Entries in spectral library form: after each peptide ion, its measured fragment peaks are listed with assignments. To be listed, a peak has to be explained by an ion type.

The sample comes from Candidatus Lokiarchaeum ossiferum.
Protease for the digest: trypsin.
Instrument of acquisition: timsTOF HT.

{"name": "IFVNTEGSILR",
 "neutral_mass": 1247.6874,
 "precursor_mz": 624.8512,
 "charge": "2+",
 "mass_to_charge": [889.470, 775.432, 989.544, 988.547, 233.162, 261.155, 1135.614, 674.380, 872.447, 360.225, 545.344, 616.346, 687.322, 436.726, 1118.596, 559.788, 568.306, 486.259, 971.521],
 "RelativeIntensity": [1000, 581, 528, 437, 261, 229, 196, 165, 141, 118, 112, 112, 76, 72, 70, 68, 64, 64, 55],
 "annotation": ["y8", "y7", "y9 M+1", "y9", "a2", "b2", "y10", "y6", "y8-NH3", "b3", "y5", "precursor-NH3++", "b6-NH3", "y8-NH3++", "y10-NH3", "y10-NH3++", "y10++", "y9-NH3++", "y9-NH3"]}
Estimated confidence: almost certain, 99%